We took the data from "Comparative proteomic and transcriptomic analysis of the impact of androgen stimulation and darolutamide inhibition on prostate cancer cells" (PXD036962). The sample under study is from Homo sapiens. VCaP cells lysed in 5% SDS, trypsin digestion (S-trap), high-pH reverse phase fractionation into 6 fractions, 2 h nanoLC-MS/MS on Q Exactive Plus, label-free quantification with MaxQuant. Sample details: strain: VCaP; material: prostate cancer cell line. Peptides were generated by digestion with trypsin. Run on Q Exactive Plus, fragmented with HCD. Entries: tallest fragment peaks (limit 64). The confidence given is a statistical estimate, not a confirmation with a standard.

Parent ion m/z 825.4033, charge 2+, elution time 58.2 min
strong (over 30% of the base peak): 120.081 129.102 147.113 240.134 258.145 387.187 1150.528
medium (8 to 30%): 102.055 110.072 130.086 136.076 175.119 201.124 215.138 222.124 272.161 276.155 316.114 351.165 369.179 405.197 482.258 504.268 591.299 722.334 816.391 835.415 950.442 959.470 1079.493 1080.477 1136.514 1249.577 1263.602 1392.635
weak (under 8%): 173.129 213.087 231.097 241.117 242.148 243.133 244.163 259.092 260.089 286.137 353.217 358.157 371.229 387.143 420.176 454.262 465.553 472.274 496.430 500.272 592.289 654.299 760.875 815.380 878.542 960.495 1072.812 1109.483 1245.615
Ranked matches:
- EKELAEDIMSVEEK (0.99)
Modifications: none | Molecular formula: C69H116N16O28S | Calculated monoisotopic mass: 1648.7866 Da | Error: +3.3 ppm | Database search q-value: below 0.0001 | Neutral mass: 1648.792 Da | Order not fixed by the main ion series: none
Peak identities:
a1: 102.055
y1-H2O: 129.102
y1-NH3: 130.086
y1: 147.113
internal-EL-CO: 215.138
internal-EE-CO: 231.097
b2-H2O: 240.134
b2-NH3: 241.117
internal-EL: 243.133
b2: 258.145
internal-EE: 259.092
y2: 276.155
internal-AED: 316.114
internal-KEL-H2O: 353.217
b3-H2O: 369.179
internal-KEL: 371.229
b3: 387.187
y3: 405.197
a4: 472.274
b4-H2O: 482.258
b4: 500.272
y4: 504.268
y5: 591.299
y6: 722.334
y13 2+: 760.875
b7: 815.380
parent-H2O 2+: 816.391
y7: 835.415
y8: 950.442
y9: 1079.493
y10: 1150.528
b11: 1245.615
y11: 1263.602
y12: 1392.635